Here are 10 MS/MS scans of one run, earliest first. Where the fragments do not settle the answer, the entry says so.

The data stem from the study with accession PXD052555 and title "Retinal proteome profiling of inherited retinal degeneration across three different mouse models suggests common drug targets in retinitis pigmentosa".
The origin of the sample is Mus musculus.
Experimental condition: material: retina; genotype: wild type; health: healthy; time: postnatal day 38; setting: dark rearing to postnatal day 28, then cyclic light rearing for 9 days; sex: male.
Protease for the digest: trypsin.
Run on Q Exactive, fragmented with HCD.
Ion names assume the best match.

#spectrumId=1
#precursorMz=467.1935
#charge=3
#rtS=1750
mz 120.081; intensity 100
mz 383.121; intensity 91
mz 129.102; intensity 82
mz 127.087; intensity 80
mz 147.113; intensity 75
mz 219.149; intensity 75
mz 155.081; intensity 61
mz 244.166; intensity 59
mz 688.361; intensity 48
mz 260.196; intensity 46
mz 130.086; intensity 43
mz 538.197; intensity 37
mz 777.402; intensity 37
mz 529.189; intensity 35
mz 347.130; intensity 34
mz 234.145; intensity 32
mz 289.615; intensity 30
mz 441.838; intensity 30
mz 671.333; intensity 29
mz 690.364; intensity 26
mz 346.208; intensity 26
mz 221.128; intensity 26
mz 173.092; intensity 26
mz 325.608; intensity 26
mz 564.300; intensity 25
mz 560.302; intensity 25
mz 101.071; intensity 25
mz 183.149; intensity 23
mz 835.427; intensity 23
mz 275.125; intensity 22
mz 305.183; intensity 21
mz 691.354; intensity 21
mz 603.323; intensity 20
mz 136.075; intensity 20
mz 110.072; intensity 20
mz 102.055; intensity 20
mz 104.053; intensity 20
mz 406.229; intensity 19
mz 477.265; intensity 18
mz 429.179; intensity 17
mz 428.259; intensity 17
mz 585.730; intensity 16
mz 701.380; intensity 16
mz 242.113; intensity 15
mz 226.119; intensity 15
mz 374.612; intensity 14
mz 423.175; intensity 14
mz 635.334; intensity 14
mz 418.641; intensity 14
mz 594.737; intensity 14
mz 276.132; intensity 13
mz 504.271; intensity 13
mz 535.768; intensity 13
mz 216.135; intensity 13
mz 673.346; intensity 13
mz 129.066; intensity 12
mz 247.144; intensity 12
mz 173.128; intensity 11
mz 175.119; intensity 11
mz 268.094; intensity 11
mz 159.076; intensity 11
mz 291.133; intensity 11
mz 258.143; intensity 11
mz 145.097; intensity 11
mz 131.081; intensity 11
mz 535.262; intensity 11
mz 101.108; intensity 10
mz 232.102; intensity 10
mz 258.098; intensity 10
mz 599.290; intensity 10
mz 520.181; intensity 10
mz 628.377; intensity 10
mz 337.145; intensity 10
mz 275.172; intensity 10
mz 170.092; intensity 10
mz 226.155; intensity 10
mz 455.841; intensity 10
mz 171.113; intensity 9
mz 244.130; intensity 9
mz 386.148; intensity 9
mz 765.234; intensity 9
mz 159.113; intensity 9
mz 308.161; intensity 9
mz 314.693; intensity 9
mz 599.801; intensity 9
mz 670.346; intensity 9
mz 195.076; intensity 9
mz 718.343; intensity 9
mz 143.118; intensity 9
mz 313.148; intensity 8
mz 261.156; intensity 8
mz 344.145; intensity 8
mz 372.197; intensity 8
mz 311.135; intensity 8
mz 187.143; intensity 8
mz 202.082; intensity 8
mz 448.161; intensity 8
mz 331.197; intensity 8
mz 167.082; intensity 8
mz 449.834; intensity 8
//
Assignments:
129.10  y(1)-H2O
147.11  y(1)
130.09  y(1)-NH3
538.20  y(11)^2
529.19  y(11)-H2O^2
234.15  y(2)
564.30  y(6)
305.18  y(3)
406.23  y(4)
477.27  y(5)
429.18  y(13)^3
585.73  y(12)-H2O^2
635.33  y(7)
594.74  y(12)^2
216.14  y(2)-H2O
101.11  imm(K)
765.23  b(7)
308.16  b(3)-NH3
195.08  b(2)-NH3
Candidate: NPLGDDDASATASK with a calcium ion in place of two protons (+37.947 Da) (unlocalised)
Chance of being right: 90%
Species: Mus musculus

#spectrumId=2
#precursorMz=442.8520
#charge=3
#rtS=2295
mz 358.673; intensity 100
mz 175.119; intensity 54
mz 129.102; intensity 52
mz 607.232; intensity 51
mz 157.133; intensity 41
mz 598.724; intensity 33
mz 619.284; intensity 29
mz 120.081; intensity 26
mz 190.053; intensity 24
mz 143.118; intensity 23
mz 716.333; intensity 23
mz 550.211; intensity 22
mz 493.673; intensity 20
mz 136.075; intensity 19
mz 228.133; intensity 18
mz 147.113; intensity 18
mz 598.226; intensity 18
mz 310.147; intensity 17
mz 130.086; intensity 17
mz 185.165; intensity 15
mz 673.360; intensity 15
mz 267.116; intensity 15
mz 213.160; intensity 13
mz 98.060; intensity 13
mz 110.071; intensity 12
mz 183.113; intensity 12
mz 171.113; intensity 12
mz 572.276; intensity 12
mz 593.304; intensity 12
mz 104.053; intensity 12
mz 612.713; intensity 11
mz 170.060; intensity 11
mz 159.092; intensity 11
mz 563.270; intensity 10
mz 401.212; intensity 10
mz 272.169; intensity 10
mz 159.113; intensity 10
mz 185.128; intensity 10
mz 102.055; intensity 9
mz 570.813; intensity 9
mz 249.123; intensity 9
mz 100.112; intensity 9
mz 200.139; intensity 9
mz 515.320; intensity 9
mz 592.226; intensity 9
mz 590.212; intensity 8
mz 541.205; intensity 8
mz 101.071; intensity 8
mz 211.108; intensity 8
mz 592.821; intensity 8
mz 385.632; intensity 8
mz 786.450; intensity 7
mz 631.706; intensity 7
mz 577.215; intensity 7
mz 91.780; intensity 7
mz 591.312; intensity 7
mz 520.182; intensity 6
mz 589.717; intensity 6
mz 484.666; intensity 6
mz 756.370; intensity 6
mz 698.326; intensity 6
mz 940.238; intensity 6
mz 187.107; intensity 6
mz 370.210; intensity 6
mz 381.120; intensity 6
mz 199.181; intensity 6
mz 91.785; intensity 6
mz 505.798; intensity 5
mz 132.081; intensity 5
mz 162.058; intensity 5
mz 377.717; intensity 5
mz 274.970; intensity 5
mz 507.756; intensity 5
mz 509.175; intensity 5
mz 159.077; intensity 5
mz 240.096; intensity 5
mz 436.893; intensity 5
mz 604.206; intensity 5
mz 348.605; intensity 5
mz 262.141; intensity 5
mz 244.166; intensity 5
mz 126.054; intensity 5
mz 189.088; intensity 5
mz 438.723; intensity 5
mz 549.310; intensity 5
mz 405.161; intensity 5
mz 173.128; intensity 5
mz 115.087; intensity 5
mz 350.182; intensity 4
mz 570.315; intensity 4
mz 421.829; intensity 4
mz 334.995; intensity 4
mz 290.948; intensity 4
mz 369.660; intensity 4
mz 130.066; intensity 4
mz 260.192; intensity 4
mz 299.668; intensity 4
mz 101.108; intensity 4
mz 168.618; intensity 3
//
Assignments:
175.12  y(1)
607.23  y(10)^2
598.72  y(10)-NH3^2
550.21  y(9)^2
493.67  y(8)^2
228.13  b(2)
598.23  y(10)-H2O^2
401.21  y(3)
102.06  imm(E)
200.14  a(2)
541.21  y(9)-H2O^2
211.11  b(2)-NH3
484.67  y(8)-H2O^2
Candidate: INISEGNC(+57.02)PER, carrying a calcium ion in place of two protons (+37.947 Da) at an undetermined site
Chance of being right: 90%

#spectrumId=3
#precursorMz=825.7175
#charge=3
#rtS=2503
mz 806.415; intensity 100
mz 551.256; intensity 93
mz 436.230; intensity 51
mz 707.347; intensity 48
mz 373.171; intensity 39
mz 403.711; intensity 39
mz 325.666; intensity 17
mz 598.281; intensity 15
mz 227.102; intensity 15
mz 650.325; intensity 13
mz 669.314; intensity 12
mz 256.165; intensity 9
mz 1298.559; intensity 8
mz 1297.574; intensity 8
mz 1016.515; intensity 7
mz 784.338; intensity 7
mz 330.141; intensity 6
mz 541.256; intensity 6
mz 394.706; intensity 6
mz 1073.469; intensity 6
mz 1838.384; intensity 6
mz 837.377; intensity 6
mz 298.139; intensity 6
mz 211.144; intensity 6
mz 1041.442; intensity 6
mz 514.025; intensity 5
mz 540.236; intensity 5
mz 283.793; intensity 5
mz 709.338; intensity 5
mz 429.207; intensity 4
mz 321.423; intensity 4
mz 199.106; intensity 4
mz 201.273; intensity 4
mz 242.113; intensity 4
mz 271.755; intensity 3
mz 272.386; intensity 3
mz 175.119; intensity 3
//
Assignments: nothing assigned
Candidate: unidentified

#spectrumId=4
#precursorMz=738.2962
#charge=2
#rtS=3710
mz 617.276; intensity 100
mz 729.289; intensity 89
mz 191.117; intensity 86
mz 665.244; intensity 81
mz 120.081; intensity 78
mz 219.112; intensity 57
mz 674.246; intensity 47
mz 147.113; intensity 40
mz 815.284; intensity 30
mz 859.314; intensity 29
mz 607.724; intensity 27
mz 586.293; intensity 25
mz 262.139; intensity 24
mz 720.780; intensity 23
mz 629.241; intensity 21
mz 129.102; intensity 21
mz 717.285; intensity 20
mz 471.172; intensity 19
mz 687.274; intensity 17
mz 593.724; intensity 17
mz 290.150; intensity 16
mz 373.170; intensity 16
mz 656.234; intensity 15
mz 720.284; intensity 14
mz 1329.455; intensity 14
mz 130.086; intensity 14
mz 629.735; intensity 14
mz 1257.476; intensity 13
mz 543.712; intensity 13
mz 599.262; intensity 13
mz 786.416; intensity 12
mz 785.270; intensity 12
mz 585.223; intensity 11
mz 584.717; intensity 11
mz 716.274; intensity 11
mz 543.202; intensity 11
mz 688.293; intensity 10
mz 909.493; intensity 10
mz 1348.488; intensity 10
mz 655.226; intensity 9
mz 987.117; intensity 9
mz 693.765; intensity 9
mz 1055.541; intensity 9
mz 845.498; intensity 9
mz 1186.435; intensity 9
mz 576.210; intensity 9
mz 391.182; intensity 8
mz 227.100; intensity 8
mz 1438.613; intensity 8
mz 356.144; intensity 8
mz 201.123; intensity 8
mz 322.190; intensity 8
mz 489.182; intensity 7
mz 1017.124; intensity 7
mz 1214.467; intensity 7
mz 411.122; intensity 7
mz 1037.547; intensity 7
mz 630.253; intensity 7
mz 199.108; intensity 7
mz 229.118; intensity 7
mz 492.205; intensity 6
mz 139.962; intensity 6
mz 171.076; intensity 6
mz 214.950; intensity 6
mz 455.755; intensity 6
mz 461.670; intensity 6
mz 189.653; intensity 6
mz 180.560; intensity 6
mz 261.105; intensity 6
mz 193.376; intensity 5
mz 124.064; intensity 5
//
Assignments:
617.28  y(5)
729.29  precursor-H2O^2
191.12  a(2)
120.08  imm(F)
219.11  b(2)
147.11  y(1)
859.31  b(8)
262.14  y(2)
629.24  y(11)^2
129.10  y(1)-H2O
471.17  int. PEED
593.72  y(10)^2
290.15  b(3)
373.17  y(3)-H2O
130.09  y(1)-NH3
1257.48  y(11)
599.26  y(5)-H2O
585.22  y(10)-H2O^2 isotope
584.72  y(10)-H2O^2
693.77  y(12)-H2O^2
1186.44  y(10)
391.18  y(3)
227.10  int. PE
356.14  int. PEE
201.12  int. DI-CO
199.11  int. PE-CO
229.12  int. DI
492.21  b(5)
Candidate: AFASDITDPEEDK with a calcium ion in place of two protons (+37.947 Da) (unlocalised)
Chance of being right: 90%
Species: Mus musculus

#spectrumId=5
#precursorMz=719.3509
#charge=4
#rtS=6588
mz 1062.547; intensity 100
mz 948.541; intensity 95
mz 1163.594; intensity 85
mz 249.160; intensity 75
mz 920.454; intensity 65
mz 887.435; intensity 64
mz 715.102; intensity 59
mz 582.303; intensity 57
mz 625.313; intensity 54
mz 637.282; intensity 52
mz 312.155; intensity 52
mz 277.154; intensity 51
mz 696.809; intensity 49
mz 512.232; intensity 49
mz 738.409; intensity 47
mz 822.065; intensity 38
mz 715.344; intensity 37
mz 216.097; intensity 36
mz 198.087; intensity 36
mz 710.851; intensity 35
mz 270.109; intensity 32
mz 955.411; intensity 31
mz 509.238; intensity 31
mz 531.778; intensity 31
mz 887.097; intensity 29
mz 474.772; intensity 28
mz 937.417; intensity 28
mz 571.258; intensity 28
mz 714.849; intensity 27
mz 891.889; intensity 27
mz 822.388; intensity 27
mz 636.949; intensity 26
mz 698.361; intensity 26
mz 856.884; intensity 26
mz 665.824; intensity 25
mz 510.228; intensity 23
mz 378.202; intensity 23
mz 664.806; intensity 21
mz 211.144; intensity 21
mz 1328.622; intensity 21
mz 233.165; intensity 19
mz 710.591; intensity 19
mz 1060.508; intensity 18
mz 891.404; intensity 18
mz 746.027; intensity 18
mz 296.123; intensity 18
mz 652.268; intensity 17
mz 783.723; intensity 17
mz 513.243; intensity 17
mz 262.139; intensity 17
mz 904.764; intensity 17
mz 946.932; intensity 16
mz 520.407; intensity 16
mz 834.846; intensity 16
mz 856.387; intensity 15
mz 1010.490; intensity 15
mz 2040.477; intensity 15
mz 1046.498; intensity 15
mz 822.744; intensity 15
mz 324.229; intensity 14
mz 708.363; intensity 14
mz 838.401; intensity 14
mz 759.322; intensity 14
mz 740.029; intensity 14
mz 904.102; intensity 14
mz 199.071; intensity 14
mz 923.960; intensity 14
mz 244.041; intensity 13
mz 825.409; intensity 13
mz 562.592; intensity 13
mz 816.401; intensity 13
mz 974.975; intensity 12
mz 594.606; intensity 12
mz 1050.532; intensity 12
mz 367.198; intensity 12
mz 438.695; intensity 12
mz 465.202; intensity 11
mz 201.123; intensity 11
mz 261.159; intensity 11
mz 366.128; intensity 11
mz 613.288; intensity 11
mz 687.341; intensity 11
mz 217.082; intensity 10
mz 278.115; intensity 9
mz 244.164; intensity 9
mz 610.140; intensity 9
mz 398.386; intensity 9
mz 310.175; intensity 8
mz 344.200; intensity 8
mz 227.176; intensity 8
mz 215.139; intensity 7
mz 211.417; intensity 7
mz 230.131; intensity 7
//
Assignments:
948.54  y(8)
887.44  y(24)^3 isotope
715.10  precursor-NH3^4
625.31  y(5)
312.16  int. PVD
512.23  y(4)
738.41  y(6)
216.10  b(2)
198.09  b(2)-H2O
955.41  b(18)-NH3^2
509.24  b(5)-H2O
887.10  y(24)^3
474.77  y(8)^2
714.85  precursor-H2O^4
510.23  b(5)-NH3
1060.51  y(19)^2
891.40  b(17)-NH3^2
296.12  b(3)-NH3
262.14  y(2)
834.85  b(16)-NH3^2
1010.49  b(10)-H2O
324.23  int. PLL
838.40  b(8)-H2O
759.32  b(14)^2
199.07  b(2)-NH3
923.96  y(16)^2
366.13  int. SYD
Candidate: QSPVDIDTATAQHDPALQPLLISYDK with a calcium ion in place of two protons (+37.947 Da); the site is not settled
Chance of being right: 40%

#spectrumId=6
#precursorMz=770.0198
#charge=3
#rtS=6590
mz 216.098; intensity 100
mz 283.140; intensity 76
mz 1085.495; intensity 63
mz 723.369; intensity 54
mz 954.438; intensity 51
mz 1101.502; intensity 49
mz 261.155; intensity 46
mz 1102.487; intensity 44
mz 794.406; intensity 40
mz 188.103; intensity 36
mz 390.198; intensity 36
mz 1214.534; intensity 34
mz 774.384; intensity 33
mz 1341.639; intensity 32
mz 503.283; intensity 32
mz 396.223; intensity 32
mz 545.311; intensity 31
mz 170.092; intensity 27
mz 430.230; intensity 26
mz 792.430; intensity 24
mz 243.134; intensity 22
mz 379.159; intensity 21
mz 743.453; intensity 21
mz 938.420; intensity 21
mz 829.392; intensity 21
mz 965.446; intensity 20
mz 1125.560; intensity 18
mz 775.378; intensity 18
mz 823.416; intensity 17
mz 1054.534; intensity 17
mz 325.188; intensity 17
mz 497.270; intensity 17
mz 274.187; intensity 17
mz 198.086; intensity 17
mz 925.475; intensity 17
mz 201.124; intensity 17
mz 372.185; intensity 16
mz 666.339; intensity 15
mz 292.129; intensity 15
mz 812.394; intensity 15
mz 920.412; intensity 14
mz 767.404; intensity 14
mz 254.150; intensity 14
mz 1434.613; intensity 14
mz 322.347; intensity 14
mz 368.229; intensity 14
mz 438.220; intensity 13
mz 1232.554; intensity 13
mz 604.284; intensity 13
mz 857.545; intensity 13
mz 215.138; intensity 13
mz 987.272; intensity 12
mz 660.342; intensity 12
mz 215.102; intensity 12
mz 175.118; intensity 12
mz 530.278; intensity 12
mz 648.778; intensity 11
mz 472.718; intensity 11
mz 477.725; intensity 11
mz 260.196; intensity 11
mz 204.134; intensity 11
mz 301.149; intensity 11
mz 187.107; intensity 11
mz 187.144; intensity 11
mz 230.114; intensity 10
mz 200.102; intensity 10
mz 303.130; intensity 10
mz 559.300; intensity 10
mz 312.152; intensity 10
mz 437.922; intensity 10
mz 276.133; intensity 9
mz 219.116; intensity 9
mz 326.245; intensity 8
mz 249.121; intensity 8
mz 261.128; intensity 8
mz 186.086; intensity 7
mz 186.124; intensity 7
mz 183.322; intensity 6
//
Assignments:
216.10  b(2)
283.14  int. PGQ
723.37  y(7)
954.44  y(9)
1101.50  y(10)
261.16  y(3)
794.41  y(8)
188.10  a(2)
390.20  y(4)
1214.53  y(11)-H2O
774.38  b(7)
503.28  y(5)
396.22  int. PGQI
430.23  int. QITS
379.16  b(3)
965.45  y(18)^2
497.27  int. PGQIT
198.09  b(2)-H2O
372.19  y(4)-H2O
666.34  y(6)
292.13  int. AGY
1232.55  y(11)
477.73  y(9)^2
204.13  y(2)
187.11  y(2)-NH3
303.13  int. TSN
186.12  y(2)-H2O
Candidate: (+57.02)-SAYPGQITSNMFC(+57.02)AGYLEGGK
Chance of being right: 70%

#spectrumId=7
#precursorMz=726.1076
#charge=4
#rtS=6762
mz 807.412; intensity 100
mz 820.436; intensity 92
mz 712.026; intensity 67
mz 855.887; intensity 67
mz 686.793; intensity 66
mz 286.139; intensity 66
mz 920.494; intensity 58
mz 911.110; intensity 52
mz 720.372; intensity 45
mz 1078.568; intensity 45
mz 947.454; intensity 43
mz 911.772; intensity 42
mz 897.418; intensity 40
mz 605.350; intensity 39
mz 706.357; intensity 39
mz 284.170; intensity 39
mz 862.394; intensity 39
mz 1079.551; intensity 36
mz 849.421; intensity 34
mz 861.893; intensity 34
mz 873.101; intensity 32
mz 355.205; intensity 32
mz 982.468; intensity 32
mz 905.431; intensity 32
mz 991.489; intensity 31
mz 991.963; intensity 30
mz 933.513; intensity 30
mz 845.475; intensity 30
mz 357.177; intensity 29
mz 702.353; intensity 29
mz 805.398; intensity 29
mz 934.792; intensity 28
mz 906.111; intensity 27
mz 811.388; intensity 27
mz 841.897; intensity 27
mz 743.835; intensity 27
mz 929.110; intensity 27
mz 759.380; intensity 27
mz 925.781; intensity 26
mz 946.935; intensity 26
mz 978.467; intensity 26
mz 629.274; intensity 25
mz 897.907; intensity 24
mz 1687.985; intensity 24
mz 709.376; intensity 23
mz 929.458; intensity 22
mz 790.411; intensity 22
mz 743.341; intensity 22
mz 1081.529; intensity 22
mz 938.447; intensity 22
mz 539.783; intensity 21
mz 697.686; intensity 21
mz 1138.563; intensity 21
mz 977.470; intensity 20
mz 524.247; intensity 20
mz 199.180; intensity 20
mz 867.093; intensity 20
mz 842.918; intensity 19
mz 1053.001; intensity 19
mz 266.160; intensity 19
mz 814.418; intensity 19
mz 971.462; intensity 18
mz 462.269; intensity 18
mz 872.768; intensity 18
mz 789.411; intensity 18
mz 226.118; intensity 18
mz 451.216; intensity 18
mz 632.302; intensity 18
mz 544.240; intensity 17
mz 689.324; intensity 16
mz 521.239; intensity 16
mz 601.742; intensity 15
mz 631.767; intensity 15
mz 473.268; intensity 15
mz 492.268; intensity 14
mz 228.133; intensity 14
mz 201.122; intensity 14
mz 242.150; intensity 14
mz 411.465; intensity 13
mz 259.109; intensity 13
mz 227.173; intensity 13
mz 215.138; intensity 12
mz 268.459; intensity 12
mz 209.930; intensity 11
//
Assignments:
807.41  y(7)
855.89  b(18)^2
686.79  b(14)^2
286.14  b(3)
920.49  y(8)
911.11  y(27)^3
720.37  y(6)
1078.57  y(10)
947.45  b(20)-NH3^2
605.35  y(5)
284.17  y(2)
873.10  y(26)^3 isotope
355.21  y(3)
982.47  b(21)-H2O^2
991.49  b(11)
357.18  b(4)
702.35  y(20)^3
934.79  y(28)^3
811.39  y(24)^3
841.90  y(16)^2
946.94  b(20)-H2O^2
743.34  b(15)^2
539.78  y(10)^2
1053.00  y(20)^2
266.16  y(2)-H2O
872.77  y(26)^3
789.41  y(7)-H2O
226.12  int. PGA
492.27  y(4)
201.12  int. LS
242.15  int. GAL
Candidate: VADALANAAGHLDDLPGALSALSDLHAHK with a calcium ion in place of two protons (+37.947 Da) (unlocalised)
Chance of being right: 90%

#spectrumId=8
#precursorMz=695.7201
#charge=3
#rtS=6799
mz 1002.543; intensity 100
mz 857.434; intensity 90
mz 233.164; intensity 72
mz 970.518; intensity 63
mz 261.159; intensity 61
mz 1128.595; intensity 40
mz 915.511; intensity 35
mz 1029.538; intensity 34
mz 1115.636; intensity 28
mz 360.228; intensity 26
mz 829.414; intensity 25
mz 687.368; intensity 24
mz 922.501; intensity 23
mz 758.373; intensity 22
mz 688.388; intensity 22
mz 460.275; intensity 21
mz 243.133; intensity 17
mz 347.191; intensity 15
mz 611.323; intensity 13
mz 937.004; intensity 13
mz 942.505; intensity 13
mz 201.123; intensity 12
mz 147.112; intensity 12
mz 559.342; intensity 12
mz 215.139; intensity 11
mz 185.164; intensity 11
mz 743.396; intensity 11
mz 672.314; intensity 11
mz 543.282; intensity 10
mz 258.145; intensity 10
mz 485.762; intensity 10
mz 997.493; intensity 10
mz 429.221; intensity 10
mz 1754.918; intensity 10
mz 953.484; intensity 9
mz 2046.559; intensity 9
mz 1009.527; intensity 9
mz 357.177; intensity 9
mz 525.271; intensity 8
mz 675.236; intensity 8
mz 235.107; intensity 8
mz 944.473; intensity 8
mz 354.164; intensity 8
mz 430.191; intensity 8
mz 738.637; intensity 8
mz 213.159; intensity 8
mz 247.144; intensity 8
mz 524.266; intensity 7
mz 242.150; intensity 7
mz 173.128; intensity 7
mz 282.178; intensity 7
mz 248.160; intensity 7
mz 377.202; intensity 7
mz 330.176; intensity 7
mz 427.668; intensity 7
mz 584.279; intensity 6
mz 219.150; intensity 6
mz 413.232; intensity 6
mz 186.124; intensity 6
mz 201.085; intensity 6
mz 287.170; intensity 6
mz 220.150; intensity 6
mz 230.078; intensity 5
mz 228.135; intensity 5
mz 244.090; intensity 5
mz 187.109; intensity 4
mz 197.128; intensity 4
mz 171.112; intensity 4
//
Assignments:
1002.54  y(10)
857.43  b(7)
970.52  b(8)
915.51  y(9)
1115.64  y(11)
688.39  y(6)
460.28  y(4)
243.13  int. LE
347.19  y(3)
201.12  int. LS
147.11  y(1)
559.34  y(5)
215.14  int. LE-CO
185.16  int. VL-CO
743.40  b(6)
258.15  y(2)-H2O
485.76  b(8)^2
429.22  b(7)^2
953.48  b(8)-NH3
357.18  int. GGLE
430.19  int. LSDN
213.16  int. VL
173.13  int. LS-CO
282.18  b(2)-NH3
186.12  b(1)
201.09  int. AE
230.08  int. DN
228.14  int. NI
171.11  int. GL
Candidate: (+57.02)-KLELSDNIISGGLEVLAEK
Chance of being right: 75%

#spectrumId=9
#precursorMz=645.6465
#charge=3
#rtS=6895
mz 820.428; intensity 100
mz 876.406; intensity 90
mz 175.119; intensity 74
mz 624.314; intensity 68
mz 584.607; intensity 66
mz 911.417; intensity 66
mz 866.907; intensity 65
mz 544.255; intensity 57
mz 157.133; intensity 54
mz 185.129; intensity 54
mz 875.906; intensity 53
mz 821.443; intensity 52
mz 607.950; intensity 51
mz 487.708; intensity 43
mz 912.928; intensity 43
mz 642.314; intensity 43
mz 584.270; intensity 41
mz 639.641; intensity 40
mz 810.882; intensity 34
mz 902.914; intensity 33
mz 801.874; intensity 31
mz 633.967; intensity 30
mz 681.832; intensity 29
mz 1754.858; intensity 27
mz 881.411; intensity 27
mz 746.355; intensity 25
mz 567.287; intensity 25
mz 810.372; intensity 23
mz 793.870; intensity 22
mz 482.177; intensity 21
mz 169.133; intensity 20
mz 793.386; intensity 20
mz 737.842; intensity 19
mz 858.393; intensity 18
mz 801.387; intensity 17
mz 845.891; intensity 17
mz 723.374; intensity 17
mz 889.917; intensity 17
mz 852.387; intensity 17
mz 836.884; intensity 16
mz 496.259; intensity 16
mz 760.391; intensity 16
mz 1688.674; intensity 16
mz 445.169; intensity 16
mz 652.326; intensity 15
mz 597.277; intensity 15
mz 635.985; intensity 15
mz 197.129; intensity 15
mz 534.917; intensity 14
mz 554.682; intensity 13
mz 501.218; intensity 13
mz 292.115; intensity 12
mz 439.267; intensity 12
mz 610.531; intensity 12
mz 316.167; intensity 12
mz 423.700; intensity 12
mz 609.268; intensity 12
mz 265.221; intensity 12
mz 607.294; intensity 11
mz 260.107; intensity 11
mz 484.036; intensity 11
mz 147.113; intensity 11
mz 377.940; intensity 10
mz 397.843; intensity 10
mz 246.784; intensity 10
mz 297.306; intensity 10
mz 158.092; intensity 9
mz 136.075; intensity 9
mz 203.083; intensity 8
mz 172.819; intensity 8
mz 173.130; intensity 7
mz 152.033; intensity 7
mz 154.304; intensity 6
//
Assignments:
820.43  y(8)
876.41  y(15)^2 isotope
175.12  y(1)
624.31  y(6)
584.61  y(15)^3 isotope
911.42  y(16)^2
866.91  y(15)-H2O^2
157.13  a(2)
185.13  b(2)
875.91  y(15)^2
607.95  y(16)^3
584.27  y(15)^3
639.64  precursor-H2O^3
902.91  y(16)-NH3^2
801.87  y(14)-NH3^2
746.36  y(13)^2
567.29  y(5)
810.37  y(14)^2
169.13  int. PV-CO
737.84  y(13)-NH3^2
801.39  y(14)-H2O^2
723.37  y(7)
496.26  y(4)
197.13  int. PV
316.17  b(3)
607.29  y(6)-NH3
260.11  int. MQ
158.09  y(1)-NH3
203.08  int. AM
Candidate: LAMQEFMILPVGASSFR plus a potassium ion in place of a proton (+37.956 Da), site not determined
Chance of being right: 90%

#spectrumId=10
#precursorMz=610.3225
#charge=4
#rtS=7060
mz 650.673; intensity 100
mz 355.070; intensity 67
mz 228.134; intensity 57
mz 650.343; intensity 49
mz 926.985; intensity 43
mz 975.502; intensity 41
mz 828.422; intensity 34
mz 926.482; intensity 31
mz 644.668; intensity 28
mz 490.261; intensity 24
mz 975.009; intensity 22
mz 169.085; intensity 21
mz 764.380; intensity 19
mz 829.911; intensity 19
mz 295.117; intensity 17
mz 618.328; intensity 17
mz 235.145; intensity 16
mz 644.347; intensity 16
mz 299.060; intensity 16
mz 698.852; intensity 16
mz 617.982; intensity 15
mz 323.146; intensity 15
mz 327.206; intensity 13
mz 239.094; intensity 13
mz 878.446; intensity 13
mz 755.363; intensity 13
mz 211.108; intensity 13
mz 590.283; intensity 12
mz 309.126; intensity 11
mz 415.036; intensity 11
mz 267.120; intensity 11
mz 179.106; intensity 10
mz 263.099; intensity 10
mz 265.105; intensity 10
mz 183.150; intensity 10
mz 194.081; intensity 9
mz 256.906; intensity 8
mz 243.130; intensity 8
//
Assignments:
228.13  b(2)
926.99  y(17)^2 isotope
975.50  y(18)^2 isotope
828.42  y(15)^2
926.48  y(17)^2
490.26  b(4)
975.01  y(18)^2
764.38  y(13)^2
327.21  b(3)
755.36  y(6)
211.11  b(2)-NH3
Candidate: VQVYPPVGAMSVLTQLQESLLK plus a calcium ion in place of two protons (+37.947 Da), site not determined
Chance of being right: 40%